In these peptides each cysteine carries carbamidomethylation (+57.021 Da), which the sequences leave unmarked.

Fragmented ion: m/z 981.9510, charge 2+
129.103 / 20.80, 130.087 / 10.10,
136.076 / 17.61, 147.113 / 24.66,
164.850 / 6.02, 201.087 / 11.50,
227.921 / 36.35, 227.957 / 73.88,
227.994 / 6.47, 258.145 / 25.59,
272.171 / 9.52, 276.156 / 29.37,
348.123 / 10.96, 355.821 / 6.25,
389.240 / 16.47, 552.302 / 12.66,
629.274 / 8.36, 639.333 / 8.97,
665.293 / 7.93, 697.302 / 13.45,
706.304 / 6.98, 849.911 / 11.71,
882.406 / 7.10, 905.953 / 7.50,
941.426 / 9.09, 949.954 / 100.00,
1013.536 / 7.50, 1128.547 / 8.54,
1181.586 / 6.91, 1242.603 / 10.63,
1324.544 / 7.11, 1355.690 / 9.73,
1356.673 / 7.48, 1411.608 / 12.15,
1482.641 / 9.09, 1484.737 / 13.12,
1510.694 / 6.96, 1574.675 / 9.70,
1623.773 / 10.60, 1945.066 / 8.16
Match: AEM[Oxidation]MELNDRFASYIEK
Assignment confidence: 95%
Other contenders: AEMM[Oxidation]ELNDRFASYIEK, probability 5%
The site of the modification is ambiguous.
Modifications: oxidation on M3
Formula: C84H131N21O29S2
Explained intensity: 62%
Source protein: Glial fibrillary acidic protein (Gfap, P03995)
Position in protein: 68-83
Protein's organism: Mus musculus
Measured neutral mass: 1961.887 Da
Assignments, assuming the first: 147.113 y1 | 276.156 y2 | 389.240 y3 | 552.302 y4 | 639.333 y5 | 1013.536 y8 | 1128.547 y9 | 1242.603 y10 | 1355.690 y11 | 1484.737 y12 | 201.087 b2 | 348.123 b3 | 1324.544 b11 | 1411.608 b12 | 706.304 b12++ | 1574.675 b13 | 129.103 y1-H2O | 130.087 y1-NH3 | 258.145 y2-H2O | 697.302 b12-H2O++ | 949.954 prec-CH4SO++ | 136.076 imm Y

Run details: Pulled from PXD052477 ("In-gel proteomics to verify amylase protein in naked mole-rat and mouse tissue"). Organisms in this study: Mus musculus and Heterocephalus glaber. The sample: extract: in-gel tryptic digest. Proteins were cut into peptides with trypsin. Instrument: Orbitrap Exploris 480, HCD.